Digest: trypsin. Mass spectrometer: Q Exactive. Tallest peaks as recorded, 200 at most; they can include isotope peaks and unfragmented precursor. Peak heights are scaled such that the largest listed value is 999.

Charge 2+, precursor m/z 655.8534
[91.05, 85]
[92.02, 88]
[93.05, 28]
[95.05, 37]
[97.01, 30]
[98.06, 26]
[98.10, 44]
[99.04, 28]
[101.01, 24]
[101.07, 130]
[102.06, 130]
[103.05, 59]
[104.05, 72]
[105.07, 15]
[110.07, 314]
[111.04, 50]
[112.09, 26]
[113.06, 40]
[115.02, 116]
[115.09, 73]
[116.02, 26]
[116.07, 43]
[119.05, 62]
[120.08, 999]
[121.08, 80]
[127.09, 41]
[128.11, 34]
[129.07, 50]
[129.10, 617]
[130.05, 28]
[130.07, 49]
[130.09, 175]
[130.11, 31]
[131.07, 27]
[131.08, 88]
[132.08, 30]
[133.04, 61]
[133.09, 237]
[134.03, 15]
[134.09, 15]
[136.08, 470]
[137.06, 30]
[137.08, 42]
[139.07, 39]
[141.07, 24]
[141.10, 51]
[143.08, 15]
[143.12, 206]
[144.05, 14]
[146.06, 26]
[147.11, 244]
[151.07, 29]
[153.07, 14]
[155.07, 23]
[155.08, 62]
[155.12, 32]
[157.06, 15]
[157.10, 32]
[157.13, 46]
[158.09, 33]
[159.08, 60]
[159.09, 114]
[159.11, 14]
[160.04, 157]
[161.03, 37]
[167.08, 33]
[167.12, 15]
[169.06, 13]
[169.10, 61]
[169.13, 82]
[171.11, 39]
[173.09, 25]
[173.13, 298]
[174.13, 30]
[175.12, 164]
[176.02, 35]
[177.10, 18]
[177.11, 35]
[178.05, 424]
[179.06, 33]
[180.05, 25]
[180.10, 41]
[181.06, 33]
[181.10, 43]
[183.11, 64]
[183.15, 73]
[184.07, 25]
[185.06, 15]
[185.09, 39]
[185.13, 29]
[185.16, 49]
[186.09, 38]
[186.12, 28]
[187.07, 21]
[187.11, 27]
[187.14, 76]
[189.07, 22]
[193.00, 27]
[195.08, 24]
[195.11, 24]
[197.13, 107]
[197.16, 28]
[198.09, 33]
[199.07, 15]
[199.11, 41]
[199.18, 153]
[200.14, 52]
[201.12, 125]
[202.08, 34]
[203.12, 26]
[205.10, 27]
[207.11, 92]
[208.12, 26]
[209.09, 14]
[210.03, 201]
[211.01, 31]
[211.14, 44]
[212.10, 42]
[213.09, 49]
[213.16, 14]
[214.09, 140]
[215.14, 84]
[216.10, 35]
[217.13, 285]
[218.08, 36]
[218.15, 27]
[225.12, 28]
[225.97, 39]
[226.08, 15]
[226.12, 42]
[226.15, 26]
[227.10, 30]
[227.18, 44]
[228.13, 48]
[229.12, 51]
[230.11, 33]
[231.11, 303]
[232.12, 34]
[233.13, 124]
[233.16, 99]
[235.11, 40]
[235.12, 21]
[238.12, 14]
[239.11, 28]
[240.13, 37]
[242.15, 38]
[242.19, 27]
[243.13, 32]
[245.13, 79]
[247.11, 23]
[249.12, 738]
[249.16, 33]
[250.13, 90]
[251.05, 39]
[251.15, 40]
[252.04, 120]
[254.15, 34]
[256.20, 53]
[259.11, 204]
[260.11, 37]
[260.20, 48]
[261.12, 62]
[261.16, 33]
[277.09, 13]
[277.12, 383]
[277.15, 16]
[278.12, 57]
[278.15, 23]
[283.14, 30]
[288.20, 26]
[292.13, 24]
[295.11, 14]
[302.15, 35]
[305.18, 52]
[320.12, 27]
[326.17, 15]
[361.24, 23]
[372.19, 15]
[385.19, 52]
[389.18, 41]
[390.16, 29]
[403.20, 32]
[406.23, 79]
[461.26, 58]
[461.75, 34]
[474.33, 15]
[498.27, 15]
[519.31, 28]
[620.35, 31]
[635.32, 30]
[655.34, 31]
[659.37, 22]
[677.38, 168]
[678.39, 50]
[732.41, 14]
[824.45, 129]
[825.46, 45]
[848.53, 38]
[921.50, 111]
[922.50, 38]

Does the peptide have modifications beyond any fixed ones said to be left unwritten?
No, nothing to report.

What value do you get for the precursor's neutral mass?
Result 1309.692 Da; calc: (m/z − 1.00728) × 2.

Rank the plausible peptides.
EFLPFGTITSAK - 0.99

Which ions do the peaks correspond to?
102.06 a(1), 120.08 immonium F, 121.08 immonium F 13C, 129.10 y(1)-H2O, 130.09 y(1)-NH3, 147.11 y(1), 200.14 y(2)-H2O, 201.12 y(2)-NH3, 218.15 y(2), 249.12 a(2), 250.13 a(2) 13C, 259.11 b(2)-H2O, 260.11 b(2)-H2O 13C, 277.12 b(2), 278.12 b(2) 13C, 302.15 int PFG, 305.18 y(3), 403.20 int PFGT, 406.23 y(4), 519.31 y(5), 659.37 y(7)-H2O, 677.38 y(7), 678.39 y(7) 13C, 824.45 y(8), 825.46 y(8) 13C, 921.50 y(9), 922.50 y(9) 13C

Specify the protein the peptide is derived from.
Polyadenylate-binding protein 1-A (pabpc1-a, P20965), residues 313 to 324.

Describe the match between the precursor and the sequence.
The error is +0.3 ppm, given a calculated m/z of 655.8532.